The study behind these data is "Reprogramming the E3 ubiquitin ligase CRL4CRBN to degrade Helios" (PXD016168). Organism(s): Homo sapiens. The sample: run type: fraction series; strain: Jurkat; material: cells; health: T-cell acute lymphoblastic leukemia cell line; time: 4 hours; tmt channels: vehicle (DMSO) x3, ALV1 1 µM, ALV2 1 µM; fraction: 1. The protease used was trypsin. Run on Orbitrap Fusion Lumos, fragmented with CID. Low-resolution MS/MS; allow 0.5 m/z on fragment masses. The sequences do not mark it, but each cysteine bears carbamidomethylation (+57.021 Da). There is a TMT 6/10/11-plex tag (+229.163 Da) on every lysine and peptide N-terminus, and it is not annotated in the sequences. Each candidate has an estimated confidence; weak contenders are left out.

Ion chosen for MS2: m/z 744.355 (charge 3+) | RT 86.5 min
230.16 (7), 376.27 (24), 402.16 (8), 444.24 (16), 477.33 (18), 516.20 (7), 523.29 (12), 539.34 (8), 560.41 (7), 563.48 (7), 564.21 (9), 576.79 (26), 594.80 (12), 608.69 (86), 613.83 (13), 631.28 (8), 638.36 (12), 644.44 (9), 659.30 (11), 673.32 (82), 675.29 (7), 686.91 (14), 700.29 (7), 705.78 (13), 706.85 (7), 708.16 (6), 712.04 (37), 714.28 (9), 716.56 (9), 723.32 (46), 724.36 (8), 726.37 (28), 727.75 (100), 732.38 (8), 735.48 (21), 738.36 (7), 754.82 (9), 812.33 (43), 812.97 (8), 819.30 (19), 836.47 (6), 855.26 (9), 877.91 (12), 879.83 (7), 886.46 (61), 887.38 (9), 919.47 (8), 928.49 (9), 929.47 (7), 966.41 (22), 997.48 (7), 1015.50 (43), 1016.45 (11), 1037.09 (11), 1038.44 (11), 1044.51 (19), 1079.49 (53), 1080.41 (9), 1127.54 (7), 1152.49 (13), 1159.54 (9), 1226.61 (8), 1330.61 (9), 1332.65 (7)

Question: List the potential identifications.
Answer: GDQCEFLHEYDMTK
Conf.: 0.99

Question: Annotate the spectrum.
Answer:
* 376.27 = y1
* 477.33 = y2
* 723.32 = y4
* 886.46 = y5
* 1015.50 = y6
* 1152.49 = y7
* 576.79 = y7++
* 402.16 = b2
* 819.30 = b5
* 966.41 = b6
* 1079.49 = b7
* 608.69 = b8++
* 673.32 = b9++
* 754.82 = b10++
* 812.33 = b11++
* 877.91 = b12++
* 928.49 = b13++
* 997.48 = y6-H2O
* 919.47 = b13-H2O++
* 738.36 = prec-H2O+++
* 724.36 = y4 isotope
* 887.38 = y5 isotope
* 1016.45 = y6 isotope
* 1080.41 = b7 isotope

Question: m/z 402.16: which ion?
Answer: The annotation at m/z 402.16 is b2, which stands for the first 2 residues (GD), charge 1+.

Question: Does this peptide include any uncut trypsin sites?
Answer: The peptide contains none.

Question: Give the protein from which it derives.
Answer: Cleavage and polyadenylation specificity factor subunit 4 (CPSF4, O95639), residues 79 to 92.